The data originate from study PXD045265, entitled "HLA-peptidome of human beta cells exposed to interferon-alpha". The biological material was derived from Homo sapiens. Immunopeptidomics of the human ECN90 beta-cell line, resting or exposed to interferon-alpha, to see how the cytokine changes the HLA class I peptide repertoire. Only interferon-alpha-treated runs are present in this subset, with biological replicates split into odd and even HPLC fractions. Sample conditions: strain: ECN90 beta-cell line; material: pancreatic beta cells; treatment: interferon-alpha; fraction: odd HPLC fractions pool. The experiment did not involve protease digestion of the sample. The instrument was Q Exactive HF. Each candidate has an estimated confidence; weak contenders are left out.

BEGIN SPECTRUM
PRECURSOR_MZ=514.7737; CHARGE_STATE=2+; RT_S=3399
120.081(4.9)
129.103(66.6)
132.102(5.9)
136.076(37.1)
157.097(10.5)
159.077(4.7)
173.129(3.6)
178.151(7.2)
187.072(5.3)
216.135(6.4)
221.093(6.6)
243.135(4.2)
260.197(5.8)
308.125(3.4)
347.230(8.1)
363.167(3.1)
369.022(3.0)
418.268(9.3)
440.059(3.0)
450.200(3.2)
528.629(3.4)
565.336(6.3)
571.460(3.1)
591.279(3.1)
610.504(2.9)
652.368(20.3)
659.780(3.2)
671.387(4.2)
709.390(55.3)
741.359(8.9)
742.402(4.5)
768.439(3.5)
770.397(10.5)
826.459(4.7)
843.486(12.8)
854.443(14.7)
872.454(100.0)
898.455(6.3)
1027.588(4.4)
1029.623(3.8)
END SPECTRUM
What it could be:
* GVYGSFASKL [0.99]
Modified residues: none
Error: -1.0 ppm
Explained intensity: 77%
Backbone bonds with an ion: 8 of 9
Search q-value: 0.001
Taxon: Homo sapiens
Peak annotations: 120.081 -> imm F, 129.103 -> a2, 132.102 -> y1, 136.076 -> imm Y, 157.097 -> b2, 159.077 -> AS internal, 216.135 -> SK internal, 221.093 -> YG internal, 260.197 -> y2, 308.125 -> YGS internal, 347.230 -> y3, 363.167 -> GSFA internal, 418.268 -> y4, 565.336 -> y5, 652.368 -> y6, 709.390 -> y7, 854.443 -> y8-H2O, 872.454 -> y8